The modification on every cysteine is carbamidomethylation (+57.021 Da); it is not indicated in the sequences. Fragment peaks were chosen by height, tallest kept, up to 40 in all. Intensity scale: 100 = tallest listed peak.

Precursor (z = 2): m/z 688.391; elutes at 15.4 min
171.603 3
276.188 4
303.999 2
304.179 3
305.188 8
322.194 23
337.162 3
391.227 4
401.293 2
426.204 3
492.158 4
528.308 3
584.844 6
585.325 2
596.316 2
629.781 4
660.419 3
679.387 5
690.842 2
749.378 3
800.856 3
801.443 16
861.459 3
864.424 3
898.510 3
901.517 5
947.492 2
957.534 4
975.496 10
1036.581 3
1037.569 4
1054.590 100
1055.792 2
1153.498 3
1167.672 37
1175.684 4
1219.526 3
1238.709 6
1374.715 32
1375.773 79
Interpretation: HALPGVIGDDLLR
Confidence in the match: 0.99
Mods: none; Elemental formula: C61H102N18O18; Monoisotopic mass: 1374.7619 Da; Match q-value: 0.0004; Observed mass: 1374.767 Da; Residues the ladder does not order: G5-V6, I7-D10, L11-R13
Matched peaks: y10 = 1054.590; precursor = 1375.773; y11 = 1167.672; y7 = 801.443; b10 = 975.496; y12 = 1238.709; precursor-H2O^2 = 679.387; y10-NH3 = 1037.569; y9 = 957.534; y10-H2O = 1036.581; b3-H2O = 304.179; y3 = 401.293; a10 = 947.492

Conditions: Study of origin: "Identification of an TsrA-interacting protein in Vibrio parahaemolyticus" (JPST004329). Recorded for this sample: organism: Vibrio parahaemolyticus; strain: RIMD2210633. Enzyme: trypsin.